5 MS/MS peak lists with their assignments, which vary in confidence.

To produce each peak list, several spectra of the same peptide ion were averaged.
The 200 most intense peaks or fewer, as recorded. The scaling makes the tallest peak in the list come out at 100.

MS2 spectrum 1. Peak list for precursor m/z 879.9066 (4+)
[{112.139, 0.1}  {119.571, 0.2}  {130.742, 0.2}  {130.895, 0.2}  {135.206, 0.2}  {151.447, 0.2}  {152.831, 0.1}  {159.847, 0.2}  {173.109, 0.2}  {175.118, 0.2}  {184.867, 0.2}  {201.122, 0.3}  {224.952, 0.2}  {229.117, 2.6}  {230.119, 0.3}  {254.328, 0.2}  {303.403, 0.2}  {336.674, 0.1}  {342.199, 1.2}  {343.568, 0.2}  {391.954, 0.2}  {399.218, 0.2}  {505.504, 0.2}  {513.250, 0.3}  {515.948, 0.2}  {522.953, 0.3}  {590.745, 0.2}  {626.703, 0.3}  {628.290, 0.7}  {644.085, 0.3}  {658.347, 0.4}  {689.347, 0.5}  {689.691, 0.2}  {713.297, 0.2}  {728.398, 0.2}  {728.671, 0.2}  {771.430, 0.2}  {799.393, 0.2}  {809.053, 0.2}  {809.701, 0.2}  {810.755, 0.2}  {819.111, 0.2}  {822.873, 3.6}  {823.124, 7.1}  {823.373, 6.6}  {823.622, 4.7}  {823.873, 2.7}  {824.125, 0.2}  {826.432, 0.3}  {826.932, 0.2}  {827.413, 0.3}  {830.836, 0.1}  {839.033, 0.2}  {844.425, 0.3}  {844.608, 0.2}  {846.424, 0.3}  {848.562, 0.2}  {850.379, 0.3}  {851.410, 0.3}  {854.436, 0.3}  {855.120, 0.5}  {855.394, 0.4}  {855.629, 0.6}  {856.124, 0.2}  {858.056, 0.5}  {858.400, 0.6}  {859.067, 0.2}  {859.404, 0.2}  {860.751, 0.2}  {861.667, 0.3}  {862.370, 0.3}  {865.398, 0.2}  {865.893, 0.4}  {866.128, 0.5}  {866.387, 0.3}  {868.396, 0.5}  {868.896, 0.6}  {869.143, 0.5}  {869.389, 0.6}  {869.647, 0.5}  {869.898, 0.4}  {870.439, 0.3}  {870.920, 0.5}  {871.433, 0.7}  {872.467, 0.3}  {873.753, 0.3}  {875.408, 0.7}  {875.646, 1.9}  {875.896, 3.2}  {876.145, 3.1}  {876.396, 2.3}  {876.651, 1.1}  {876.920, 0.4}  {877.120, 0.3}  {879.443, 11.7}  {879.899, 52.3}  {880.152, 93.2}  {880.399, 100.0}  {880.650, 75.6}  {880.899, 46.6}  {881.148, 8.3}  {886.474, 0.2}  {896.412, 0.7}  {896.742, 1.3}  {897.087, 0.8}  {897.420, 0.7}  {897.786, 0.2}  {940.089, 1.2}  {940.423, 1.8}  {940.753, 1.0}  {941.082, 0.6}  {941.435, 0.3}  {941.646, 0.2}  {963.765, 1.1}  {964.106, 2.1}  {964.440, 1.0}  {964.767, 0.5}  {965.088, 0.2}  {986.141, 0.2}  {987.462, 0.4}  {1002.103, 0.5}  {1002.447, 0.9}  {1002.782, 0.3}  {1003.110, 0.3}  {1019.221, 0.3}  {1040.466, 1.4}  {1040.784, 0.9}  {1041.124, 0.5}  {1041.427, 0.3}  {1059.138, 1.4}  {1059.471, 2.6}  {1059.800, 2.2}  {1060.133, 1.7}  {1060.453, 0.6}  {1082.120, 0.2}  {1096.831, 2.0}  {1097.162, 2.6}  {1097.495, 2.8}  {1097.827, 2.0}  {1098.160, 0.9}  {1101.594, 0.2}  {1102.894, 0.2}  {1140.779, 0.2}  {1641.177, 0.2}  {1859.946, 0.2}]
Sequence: VELGNDAMDFEDDSC(+57.02)PKPPEIANGYVEHLVR
P(correct): 90%
Modifications: carbamidomethylation on C15; Formula: C151H230N40O53S2; Theoretical neutral mass: 3515.5973 Da
Annotated peaks: 175.118 y1; 689.347 y18 3+; 809.053 y21 3+; 858.056 y22 3+; 896.412 y23 3+; 940.089 y24 3+; 963.765 y25 3+; 1002.103 y26 3+; 1059.138 y28 3+; 1096.831 y29 3+; 822.873 y29 4+; 855.120 y30 4+; 229.117 b2; 342.199 b3; 399.218 b4; 513.250 b5; 628.290 b6; 201.122 a2; 875.408 precursor-H2O 4+; 875.646 precursor-NH3 4+; 879.899 precursor 4+; 230.119 b2 M+1; 689.691 y18 3+ M+1; 823.124 y29 4+ M+1; 823.373 y29 4+ M+2; 823.622 y29 4+ M+3; 858.400 y22 3+ M+1; 875.896 precursor-NH3 4+ M+1; 876.145 precursor-NH3 4+ M+2; 876.396 precursor-NH3 4+ M+3; 880.152 precursor 4+ M+1; 880.399 precursor 4+ M+2; 880.650 precursor 4+ M+3; 896.742 y23 3+ M+1; 897.087 y23 3+ M+2; 897.420 y23 3+ M+3; 940.423 y24 3+ M+1; 940.753 y24 3+ M+2; 941.082 y24 3+ M+3; 964.106 y25 3+ M+1; 964.440 y25 3+ M+2; 964.767 y25 3+ M+3; 1002.447 y26 3+ M+1; 1002.782 y26 3+ M+2; 1003.110 y26 3+ M+3; 1059.471 y28 3+ M+1; 1059.800 y28 3+ M+2; 1060.133 y28 3+ M+3; 1097.162 y29 3+ M+1; 1097.495 y29 3+ M+2; 1097.827 y29 3+ M+3

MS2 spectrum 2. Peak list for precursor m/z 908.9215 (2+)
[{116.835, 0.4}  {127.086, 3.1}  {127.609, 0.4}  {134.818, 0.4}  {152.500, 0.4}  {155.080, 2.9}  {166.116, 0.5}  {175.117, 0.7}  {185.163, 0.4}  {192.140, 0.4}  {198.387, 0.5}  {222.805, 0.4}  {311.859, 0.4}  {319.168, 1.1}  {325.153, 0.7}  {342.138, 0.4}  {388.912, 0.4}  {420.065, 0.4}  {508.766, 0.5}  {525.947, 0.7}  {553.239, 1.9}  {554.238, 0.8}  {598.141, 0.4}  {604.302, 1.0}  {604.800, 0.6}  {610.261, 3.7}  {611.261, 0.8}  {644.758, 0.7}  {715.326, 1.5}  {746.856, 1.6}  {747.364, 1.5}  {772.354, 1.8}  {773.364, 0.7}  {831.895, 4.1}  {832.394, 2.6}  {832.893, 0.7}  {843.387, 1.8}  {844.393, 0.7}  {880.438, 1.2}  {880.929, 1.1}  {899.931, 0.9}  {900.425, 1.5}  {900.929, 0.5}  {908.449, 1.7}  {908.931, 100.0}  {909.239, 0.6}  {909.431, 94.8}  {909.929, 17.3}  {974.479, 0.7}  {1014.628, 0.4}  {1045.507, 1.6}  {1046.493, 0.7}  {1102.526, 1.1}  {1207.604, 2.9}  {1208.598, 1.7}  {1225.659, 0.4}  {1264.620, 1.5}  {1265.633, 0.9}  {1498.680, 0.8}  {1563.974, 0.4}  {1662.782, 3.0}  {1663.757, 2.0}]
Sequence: KLAESWGAMFM(+15.99)ESSAR
P(correct): 60%
Other possibilities: something else, 40%
Annotated peaks: 175.117 y1; 843.387 y7; 644.758 y11 2+; 974.479 b9; 899.931 precursor-H2O 2+; 900.425 precursor-NH3 2+; 908.931 precursor 2+; 844.393 y7 M+1; 900.929 precursor-NH3 2+ M+1; 909.431 precursor 2+ M+1; 909.929 precursor 2+ M+2

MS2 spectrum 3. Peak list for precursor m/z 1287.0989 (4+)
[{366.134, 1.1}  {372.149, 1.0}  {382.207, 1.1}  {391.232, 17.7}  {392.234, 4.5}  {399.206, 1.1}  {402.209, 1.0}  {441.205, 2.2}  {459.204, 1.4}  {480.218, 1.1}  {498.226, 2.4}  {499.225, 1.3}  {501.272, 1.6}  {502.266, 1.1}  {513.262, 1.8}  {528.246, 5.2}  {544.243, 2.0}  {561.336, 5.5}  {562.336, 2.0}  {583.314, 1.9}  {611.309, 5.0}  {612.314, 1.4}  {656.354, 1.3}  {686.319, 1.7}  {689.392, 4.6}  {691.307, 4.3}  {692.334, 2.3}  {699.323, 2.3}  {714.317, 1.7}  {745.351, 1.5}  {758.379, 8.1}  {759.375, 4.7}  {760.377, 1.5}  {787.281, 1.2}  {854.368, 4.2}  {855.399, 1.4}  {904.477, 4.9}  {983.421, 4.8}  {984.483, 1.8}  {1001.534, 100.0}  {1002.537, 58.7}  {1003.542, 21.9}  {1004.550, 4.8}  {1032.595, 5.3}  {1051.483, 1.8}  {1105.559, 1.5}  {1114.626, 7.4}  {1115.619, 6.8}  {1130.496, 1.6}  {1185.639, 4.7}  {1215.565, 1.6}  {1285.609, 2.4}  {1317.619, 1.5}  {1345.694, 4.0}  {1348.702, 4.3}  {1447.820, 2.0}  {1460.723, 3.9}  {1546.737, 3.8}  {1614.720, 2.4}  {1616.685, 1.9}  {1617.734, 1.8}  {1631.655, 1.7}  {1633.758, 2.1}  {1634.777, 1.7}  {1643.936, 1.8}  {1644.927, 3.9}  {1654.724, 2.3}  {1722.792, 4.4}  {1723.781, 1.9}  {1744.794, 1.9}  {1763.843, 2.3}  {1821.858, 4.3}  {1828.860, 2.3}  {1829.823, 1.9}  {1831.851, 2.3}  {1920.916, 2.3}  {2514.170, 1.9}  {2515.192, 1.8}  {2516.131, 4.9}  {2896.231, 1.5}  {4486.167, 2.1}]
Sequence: IVNGEADAMTLDGGHAYIAGQC(+57.02)GLVPVM(+15.99)AEYYESSNC(+57.02)AIPSQQGIFPK
P(correct): 60%
Other possibilities: IVNGEADAM(+15.99)TLDGGHAYIAGQC(+57.02)GLVPVMAEYYESSNC(+57.02)AIPSQQGIFPK, 30%
Same sequence; the site is what is uncertain.
Annotated peaks (first sequence): 391.232 y3; 561.336 y5; 689.392 y6; 904.477 y8; 1001.534 y9; 501.272 y9 2+; 1114.626 y10; 1185.639 y11; 1345.694 y12; 1546.737 y14; 1633.758 y15; 513.262 b5; 699.323 b7; 1828.860 b18; 2514.170 b25; 984.483 y9-NH3; 1744.794 y16-H2O; 1614.720 y29-H2O 2+; 1920.916 y35-H2O 2+; 372.149 int(NGEA); 441.205 int(PSQQ); 459.204 int(QC(+57.02)GL); 498.226 int(PSQQG); 544.243 int(PVM(+15.99)AE); 611.309 int(PSQQGI); 392.234 y3 M+1; 499.225 int(PSQQG) M+1; 562.336 y5 M+1; 612.314 int(PSQQGI) M+1; 1002.537 y9 M+1; 1003.542 y9 M+2; 1004.550 y9 M+3; 1115.619 y10 M+1; 1634.777 y15 M+1; 2515.192 b25 M+1

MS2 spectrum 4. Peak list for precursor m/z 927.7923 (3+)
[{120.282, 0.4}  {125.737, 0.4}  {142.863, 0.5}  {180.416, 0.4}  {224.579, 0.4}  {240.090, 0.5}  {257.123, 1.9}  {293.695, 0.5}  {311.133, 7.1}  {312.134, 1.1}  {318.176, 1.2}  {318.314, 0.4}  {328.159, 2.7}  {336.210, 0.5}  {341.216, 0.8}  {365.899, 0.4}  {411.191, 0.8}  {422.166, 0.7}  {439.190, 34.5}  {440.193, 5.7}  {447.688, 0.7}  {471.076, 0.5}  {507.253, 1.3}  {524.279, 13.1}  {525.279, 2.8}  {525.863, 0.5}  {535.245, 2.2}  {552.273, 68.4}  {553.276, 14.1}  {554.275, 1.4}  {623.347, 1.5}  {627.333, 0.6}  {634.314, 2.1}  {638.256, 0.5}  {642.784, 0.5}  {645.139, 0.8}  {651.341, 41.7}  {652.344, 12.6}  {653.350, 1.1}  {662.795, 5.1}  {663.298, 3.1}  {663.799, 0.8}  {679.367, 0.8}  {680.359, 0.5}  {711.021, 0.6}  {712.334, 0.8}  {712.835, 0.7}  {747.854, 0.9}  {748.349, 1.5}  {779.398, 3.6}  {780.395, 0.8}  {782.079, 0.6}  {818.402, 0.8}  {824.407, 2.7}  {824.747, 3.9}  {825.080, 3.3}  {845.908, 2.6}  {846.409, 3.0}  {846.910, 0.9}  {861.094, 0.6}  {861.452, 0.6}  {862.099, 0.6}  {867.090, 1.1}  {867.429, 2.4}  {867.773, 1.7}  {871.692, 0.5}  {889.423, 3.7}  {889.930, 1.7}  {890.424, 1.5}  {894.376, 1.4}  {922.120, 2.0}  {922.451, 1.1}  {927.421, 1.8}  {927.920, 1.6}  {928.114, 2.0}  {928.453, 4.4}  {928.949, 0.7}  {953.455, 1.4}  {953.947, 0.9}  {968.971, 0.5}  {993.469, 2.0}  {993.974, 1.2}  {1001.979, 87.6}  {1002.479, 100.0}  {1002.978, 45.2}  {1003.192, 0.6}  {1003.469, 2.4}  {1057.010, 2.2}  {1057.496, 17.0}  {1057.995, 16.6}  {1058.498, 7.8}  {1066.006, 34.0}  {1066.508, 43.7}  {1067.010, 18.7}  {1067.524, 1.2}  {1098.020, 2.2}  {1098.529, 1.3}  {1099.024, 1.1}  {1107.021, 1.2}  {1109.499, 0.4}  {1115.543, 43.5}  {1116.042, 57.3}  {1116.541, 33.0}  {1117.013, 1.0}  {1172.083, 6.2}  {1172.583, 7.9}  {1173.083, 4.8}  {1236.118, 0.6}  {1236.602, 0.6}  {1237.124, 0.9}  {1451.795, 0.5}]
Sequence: Q(-17.03)AQQIVQPQSPVAVSQSKPGC(+57.02)FDNGK
P(correct): 90%
Modifications: cyclisation to pyroglutamate on Q1 and carbamidomethylation on C21; Formula: C119H189N35O40S; Theoretical neutral mass: 2780.3552 Da
Annotated peaks: 318.176 y3; 894.376 y8; 447.688 y8 2+; 1109.499 y10; 662.795 y12 2+; 712.334 y13 2+; 747.854 y14 2+; 845.908 y16 2+; 889.423 y17 2+; 953.455 y18 2+; 1001.979 y19 2+; 1066.006 y20 2+; 1115.543 y21 2+; 1172.083 y22 2+; 1236.118 y23 2+; 824.407 y23 3+; 867.090 y24 3+; 311.133 b3; 439.190 b4; 552.273 b5; 651.341 b6; 779.398 b7; 993.469 y19-NH3 2+; 1057.010 y20-H2O 2+; 1057.496 y20-NH3 2+; 1107.021 y21-NH3 2+; 422.166 b4-NH3; 535.245 b5-NH3; 634.314 b6-NH3; 411.191 a4; 524.279 a5; 623.347 a6; 257.123 int(QQ); 328.159 int(AQQ); 341.216 int(QIV); 312.134 b3 M+1; 440.193 b4 M+1; 525.279 a5 M+1; 553.276 b5 M+1; 554.275 b5 M+2; 652.344 b6 M+1; 653.350 b6 M+2; 663.298 y12 2+ M+1; 663.799 y12 2+ M+2; 712.835 y13 2+ M+1; 748.349 y14 2+ M+1; 780.395 b7 M+1; 824.747 y23 3+ M+1; 825.080 y23 3+ M+2; 846.409 y16 2+ M+1; 846.910 y16 2+ M+2; 867.429 y24 3+ M+1; 867.773 y24 3+ M+2; 889.930 y17 2+ M+1; 890.424 y17 2+ M+2; 953.947 y18 2+ M+1; 993.974 y19-NH3 2+ M+1; 1002.479 y19 2+ M+1; 1002.978 y19 2+ M+2; 1003.469 y19 2+ M+3; 1057.995 y20-NH3 2+ M+1; 1058.498 y20-NH3 2+ M+2; 1066.508 y20 2+ M+1; 1067.010 y20 2+ M+2; 1067.524 y20 2+ M+3; 1116.042 y21 2+ M+1; 1116.541 y21 2+ M+2; 1172.583 y22 2+ M+1; 1173.083 y22 2+ M+2; 1236.602 y23 2+ M+1; 1237.124 y23 2+ M+2

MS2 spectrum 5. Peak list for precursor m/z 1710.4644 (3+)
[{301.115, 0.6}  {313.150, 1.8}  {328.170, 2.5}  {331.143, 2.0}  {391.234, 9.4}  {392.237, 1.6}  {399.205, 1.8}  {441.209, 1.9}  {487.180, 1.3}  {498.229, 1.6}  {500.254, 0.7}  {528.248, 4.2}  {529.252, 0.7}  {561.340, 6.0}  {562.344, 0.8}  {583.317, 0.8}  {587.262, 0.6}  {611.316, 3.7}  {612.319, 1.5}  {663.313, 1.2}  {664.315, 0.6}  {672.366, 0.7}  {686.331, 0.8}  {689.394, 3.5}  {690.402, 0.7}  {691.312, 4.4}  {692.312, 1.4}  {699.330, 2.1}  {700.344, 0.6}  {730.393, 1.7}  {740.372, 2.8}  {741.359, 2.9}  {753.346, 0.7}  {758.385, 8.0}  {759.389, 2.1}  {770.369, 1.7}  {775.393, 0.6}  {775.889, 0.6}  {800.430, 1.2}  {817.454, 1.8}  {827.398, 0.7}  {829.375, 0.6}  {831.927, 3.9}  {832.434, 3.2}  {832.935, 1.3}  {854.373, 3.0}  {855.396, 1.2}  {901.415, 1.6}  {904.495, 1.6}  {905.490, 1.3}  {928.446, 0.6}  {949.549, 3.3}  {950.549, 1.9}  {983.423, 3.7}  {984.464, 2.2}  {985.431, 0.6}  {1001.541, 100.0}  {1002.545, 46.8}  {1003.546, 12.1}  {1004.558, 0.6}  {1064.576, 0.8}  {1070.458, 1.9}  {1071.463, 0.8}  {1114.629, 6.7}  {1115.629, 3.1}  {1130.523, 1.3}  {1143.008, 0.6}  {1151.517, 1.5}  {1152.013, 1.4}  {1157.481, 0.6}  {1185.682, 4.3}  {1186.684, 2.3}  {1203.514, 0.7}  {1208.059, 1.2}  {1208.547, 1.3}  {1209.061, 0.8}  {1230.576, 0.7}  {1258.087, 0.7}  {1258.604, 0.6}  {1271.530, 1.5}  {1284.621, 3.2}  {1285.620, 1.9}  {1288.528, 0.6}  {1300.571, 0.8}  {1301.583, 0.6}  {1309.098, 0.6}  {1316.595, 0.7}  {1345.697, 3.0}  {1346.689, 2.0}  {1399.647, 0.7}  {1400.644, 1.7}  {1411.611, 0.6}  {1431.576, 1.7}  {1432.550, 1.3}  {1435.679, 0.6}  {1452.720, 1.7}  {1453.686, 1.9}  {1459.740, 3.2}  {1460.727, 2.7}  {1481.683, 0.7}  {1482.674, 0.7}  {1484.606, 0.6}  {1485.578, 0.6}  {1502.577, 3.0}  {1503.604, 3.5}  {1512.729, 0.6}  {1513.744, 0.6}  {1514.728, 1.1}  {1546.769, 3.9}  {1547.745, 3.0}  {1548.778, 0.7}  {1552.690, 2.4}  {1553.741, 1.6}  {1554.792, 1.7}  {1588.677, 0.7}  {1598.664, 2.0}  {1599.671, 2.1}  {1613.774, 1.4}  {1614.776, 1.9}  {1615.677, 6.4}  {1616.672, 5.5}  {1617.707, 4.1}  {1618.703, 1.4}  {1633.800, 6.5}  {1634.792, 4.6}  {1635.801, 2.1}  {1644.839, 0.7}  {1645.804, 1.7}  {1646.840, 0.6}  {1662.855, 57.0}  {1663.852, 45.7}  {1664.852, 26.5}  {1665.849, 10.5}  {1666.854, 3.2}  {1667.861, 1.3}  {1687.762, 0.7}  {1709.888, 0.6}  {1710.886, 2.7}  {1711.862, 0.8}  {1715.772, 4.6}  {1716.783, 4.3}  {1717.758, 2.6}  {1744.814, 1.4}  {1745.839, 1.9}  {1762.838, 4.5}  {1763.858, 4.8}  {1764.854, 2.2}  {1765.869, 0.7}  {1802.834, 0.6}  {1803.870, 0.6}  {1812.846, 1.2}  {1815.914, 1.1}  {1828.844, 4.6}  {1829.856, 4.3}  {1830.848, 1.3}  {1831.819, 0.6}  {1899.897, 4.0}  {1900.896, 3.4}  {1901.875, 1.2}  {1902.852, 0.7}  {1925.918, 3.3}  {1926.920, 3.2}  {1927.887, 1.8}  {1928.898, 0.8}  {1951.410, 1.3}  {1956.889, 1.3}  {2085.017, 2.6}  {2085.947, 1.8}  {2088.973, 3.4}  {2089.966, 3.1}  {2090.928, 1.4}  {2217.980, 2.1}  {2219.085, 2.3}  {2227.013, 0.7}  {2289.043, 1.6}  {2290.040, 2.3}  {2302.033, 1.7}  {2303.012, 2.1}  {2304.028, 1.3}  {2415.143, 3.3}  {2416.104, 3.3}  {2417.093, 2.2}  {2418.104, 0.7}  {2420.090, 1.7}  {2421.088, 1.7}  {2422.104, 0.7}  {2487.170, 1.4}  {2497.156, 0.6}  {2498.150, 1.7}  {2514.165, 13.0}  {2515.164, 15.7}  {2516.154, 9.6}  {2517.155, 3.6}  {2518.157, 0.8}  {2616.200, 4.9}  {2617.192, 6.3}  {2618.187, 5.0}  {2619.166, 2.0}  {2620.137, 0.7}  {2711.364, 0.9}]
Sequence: IVNGEADAMTLDGGHAYIAGQC(+57.02)GLVPVMAEYYESSNC(+57.02)AIPSQQGIFPK
P(correct): 99%
Modifications: carbamidomethylation on C22 and carbamidomethylation on C37; Formula: C223H342N58O73S4; Theoretical neutral mass: 5128.3715 Da
Annotated peaks: 391.234 y3; 561.340 y5; 689.394 y6; 817.454 y7; 904.495 y8; 1001.541 y9; 1114.629 y10; 1185.682 y11; 1345.697 y12; 1459.740 y13; 730.393 y13 2+; 1546.769 y14; 1633.800 y15; 1762.838 y16; 1925.918 y17; 2088.973 y18; 2217.980 y19; 2289.043 y20; 2420.090 y21; 2616.200 y23; 699.330 b7; 770.369 b8; 901.415 b9; 1230.576 b12; 1481.683 b15; 741.359 b15 2+; 1552.690 b16; 1715.772 b17; 1828.844 b18; 1899.897 b19; 1956.889 b20; 2085.017 b21; 2302.033 b23; 1151.517 b23 2+; 2415.143 b24; 1208.059 b24 2+; 2514.165 b25; 672.366 y6-NH3; 800.430 y7-NH3; 1744.814 y16-H2O; 1745.839 y16-NH3; 1514.728 y27-NH3 2+; 753.346 b8-NH3; 984.464 b10-H2O; 985.431 b10-NH3; 2227.013 b22-H2O; 1143.008 b23-NH3 2+; 2497.156 b25-NH3; 1512.729 b30-NH3 2+; 1453.686 a15; 1687.762 a17; 1928.898 a20; 301.115 int(NGE); 313.150 int(PSQ); 328.170 int(PVM); 331.143 int(C(+57.02)GL); 399.205 int(PVMA); 441.209 int(PSQQ); 498.229 int(PSQQG); 528.248 int(PVMAE); 611.316 int(PSQQGI); 691.312 int(PVMAEY); 392.237 y3 M+1; 529.252 int(PVMAE) M+1; 562.344 y5 M+1; 612.319 int(PSQQGI) M+1; 690.402 y6 M+1; 692.312 int(PVMAEY) M+1; 700.344 b7 M+1; 905.490 y8 M+1; 1002.545 y9 M+1; 1003.546 y9 M+2; 1004.558 y9 M+3; 1115.629 y10 M+1; 1152.013 b23 2+ M+1; 1186.684 y11 M+1; 1208.547 b24 2+ M+1; 1209.061 b24 2+ M+2; 1346.689 y12 M+1; 1460.727 y13 M+1; 1482.674 b15 M+1; 1634.792 y15 M+1; 1635.801 y15 M+2; 1716.783 b17 M+1; 1717.758 b17 M+2; 1763.858 y16 M+1; 1764.854 y16 M+2; 1765.869 y16 M+3; 1829.856 b18 M+1; 1830.848 b18 M+2; 1900.896 b19 M+1; 1901.875 b19 M+2; 1902.852 b19 M+3; 1926.920 y17 M+1; 2089.966 y18 M+1; 2290.040 y20 M+1; 2303.012 b23 M+1; 2304.028 b23 M+2; 2421.088 y21 M+1; 2422.104 y21 M+2; 2498.150 b25-NH3 M+1; 2515.164 b25 M+1; 2516.154 b25 M+2; 2517.155 b25 M+3; 2617.192 y23 M+1; 2618.187 y23 M+2; 2619.166 y23 M+3

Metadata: Taxonomy: Mus musculus. Ion dissociation was performed by HCD.